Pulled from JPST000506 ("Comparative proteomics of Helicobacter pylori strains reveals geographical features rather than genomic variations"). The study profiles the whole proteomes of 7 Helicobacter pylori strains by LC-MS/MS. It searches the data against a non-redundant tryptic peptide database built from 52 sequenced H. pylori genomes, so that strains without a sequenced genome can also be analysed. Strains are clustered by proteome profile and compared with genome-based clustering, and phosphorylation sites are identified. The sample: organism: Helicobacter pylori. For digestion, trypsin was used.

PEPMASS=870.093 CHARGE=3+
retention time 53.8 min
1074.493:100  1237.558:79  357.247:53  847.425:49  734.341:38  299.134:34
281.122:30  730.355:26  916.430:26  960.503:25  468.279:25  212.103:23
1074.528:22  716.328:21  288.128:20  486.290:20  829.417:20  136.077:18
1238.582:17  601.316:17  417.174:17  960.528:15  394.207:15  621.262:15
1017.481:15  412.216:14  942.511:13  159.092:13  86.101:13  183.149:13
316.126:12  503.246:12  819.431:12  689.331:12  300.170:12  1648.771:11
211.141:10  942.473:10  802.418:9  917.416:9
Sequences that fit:
- FGTEWIILPNSLYGTWEDEPIK, weak, 60%
- FGTEWIILPNSLYGTWEDEPLK, weak, 40%
These differ only by I and L, which have the same mass.
Neutral mass: 2607.257 Da
Explained peaks (top candidate):
1074.493:100[y9]  1237.558:79[y10]  357.247:53[y3]  847.425:49[b7]  734.341:38[b6]  299.134:34[PNS internal]
281.122:30[PNS-H2O internal]  730.355:26[y6]  916.430:26[y7]  960.503:25[n/a]  468.279:25[y4-H2O]  212.103:23[PN internal]
1074.528:22[n/a]  716.328:21[b6-H2O]  288.128:20[b3-H2O]  486.290:20[y4]  829.417:20[b7-H2O]  136.077:18[imm Y]
1238.582:17[n/a]  601.316:17[y5]  417.174:17[b4-H2O]  960.528:15[b8]  394.207:15[n/a]  621.262:15[b5]
1017.481:15[y8]  412.216:14[LPNS internal]  942.511:13[b8-H2O]  159.092:13[imm W]  86.101:13[n/a]  183.149:13[LP-CO internal]
316.126:12[EW internal]  503.246:12[n/a]  819.431:12[a7]  689.331:12[n/a]  300.170:12[WI internal]  1648.771:11[y14]
211.141:10[LP internal]  942.473:10[n/a]  802.418:9[n/a]  917.416:9[n/a]